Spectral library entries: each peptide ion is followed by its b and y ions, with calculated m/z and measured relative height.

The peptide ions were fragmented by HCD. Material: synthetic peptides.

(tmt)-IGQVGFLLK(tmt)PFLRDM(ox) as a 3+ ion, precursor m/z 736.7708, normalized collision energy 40
166.053	5	y1
281.080	8	y2
343.254	69	b1
400.276	35	b2
437.181	2	y3
528.334	100	b3
550.265	2	y4
576.326	4	y7++
627.403	38	b4
632.868	2	y8++
684.424	73	b5
689.410	2	y9++
697.334	1	y5
707.963	86	b9++
756.489	1	b10++
791.455	2	y11++
794.387	21	y6
830.024	12	b11++
831.493	56	b6
886.566	12	b12++
933.529	4	y14++
944.577	43	b7
1057.661	21	b8
1151.644	2	y7
1264.729	2	y8
1377.812	1	y9

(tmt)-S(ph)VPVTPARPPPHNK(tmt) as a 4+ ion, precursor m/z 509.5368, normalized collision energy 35
362.719	2	y4++
376.276	16	y1
411.245	3	y5++
414.914	15	y9+++
448.596	6	y10+++
459.772	11	y6++
490.319	47	y2
496.237	25	b2
513.970	4	y12+++
515.943	2	b12+++
537.822	2	y7++
553.957	1	b13+++
559.302	34	b8++
573.341	7	y8++
593.290	4	b3
607.828	7	b9++
621.867	100	y9++
627.378	11	y3
672.391	36	y10++
692.358	18	b4
721.925	6	y11++
724.430	5	y4
770.451	4	y12++
793.406	1	b5
821.483	2	y5
918.536	5	y6

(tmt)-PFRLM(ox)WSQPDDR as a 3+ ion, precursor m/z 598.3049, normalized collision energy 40
175.119	74	y1
251.616	3	y4++
290.146	100	y2
315.700	10	b3++
372.242	2	b4++
405.173	3	y3
445.760	1	b5++
474.291	6	b2
502.226	19	y4
582.315	2	b7++
630.284	6	y5
630.393	2	b3
646.345	2	b8++
717.316	15	y6
743.477	1	b4
752.384	2	b10++
903.396	10	y7

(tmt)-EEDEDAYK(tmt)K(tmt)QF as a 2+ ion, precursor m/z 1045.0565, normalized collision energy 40
359.213	45	b1
488.255	23	b2
603.282	81	b3
621.884	20	y6++
651.403	33	y3
679.398	8	y7++
719.859	6	b8++
732.325	16	b4
743.919	12	y8++
847.352	100	b5
918.389	31	b6
1008.661	13	y4
1081.452	19	b7
1171.724	10	y5
1242.761	31	y6
1438.710	7	b8
1486.831	7	y8

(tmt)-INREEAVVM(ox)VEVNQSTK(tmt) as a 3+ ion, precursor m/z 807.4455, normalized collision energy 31
343.254	3	b1
346.711	1	y4++
376.276	14	y1
403.732	3	y5++
436.245	6	b5++
471.764	3	b6++
477.323	18	y2
521.298	9	b7++
564.355	38	y3
570.832	20	b8++
644.350	32	b9++
690.374	1	y10++
692.414	20	y4
693.884	19	b10++
758.406	57	b11++
806.457	48	y5
807.940	100	b12++
864.961	16	b13++
871.484	3	b5
905.525	25	y6
928.991	11	b14++
942.521	3	b6
972.507	4	b15++
1023.030	1	b16++
1034.568	18	y7
1039.541	1	y16++
1041.589	9	b7
1133.636	16	y8
1140.657	9	b8
1280.672	3	y9
1287.693	3	b9
1386.761	3	b10
1515.804	3	b11
1614.872	1	b12

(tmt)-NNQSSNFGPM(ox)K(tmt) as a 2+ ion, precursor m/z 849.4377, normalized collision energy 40
344.213	56	b1
376.276	100	y1
458.256	46	b2
586.315	52	b3
620.364	8	y3
673.347	30	b4
677.385	7	y4
760.379	16	b5
874.422	54	b6
1021.490	24	b7
1078.511	24	b8

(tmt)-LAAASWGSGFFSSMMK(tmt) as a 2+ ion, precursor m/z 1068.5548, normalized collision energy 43
343.254	93	b1
376.276	38	y1
414.291	100	b2
485.328	95	b3
507.316	30	y2
556.366	58	b4
638.357	16	y3
643.398	44	b5
725.389	13	y4
812.421	22	y5
886.498	11	b7
959.489	12	y6
973.530	5	b8
1030.552	9	b9
1106.558	5	y7
1177.620	7	b10
1307.633	8	y10

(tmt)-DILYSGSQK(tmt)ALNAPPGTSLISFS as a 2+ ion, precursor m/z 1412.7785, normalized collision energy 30
345.197	6	b1
458.281	4	b2
571.365	10	b3
734.429	12	b4
817.980	3	b11++
821.461	5	b5
875.001	4	b12++
908.472	8	y9
910.520	36	b13++
959.046	12	b14++
1005.525	100	y10
1036.083	5	b16++
1076.562	8	y11
1086.607	18	b17++
1130.123	15	b18++
1186.665	31	b19++
1190.605	4	y12
1243.207	65	b20++
1286.723	25	b21++
1303.689	3	y13
1360.257	10	b22++
1450.831	7	b9
1521.868	4	b10
1634.952	9	b11
1748.995	11	b12
1820.032	31	b13

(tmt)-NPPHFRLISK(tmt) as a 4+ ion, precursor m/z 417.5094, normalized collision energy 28
232.158	2	y2++
326.854	7	b6+++
338.192	13	b4++
344.213	100	b1
364.549	7	b7+++
376.276	13	y1
377.240	3	y7+++
402.243	15	b8+++
409.591	7	y8+++
423.292	7	y5++
431.254	5	b9+++
441.266	13	b2
441.941	22	y9+++
463.308	34	y2
489.777	6	b6++
496.826	90	y6++
538.319	10	b3
546.319	5	b7++
565.356	78	y7++
576.392	3	y3
602.861	2	b8++
613.882	26	y8++
662.409	3	y9++
689.476	2	y4

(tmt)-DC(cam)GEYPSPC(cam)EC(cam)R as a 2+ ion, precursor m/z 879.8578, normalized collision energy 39
175.119	27	y1
335.150	54	y2
345.197	57	b1
464.192	4	y3
505.228	17	b2
562.249	17	b3
624.223	3	y4
691.292	100	b4
721.276	26	y5
854.355	76	b5
905.360	60	y7
951.408	9	b6
1038.440	27	b7
1068.424	30	y8
1197.466	2	y9
1254.488	10	y10
1414.518	24	y11
1424.566	4	b10
1584.597	2	b11

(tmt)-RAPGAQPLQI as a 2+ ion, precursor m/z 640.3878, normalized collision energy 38
132.102	3	y1
260.160	20	y2
341.714	6	b5++
373.245	3	y3
386.271	16	b1
405.743	100	b6++
454.269	97	b7++
457.308	9	b2
470.297	15	y4
510.811	72	b8++
574.841	56	b9++
611.383	3	b4
682.420	17	b5
810.478	71	b6
823.467	2	y8
907.531	3	b7
1020.615	16	b8
1148.674	2	b9

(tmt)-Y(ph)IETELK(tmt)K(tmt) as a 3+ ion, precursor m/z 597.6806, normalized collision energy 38
367.270	27	y2++
376.276	94	y1
423.812	100	y3++
473.200	62	b1
488.334	17	y4++
538.858	64	y5++
586.284	20	b2
603.379	49	y6++
659.921	55	y7++
708.383	45	b7++
715.327	34	b3
733.534	10	y2
846.618	12	y3
945.417	27	b5
1058.501	11	b6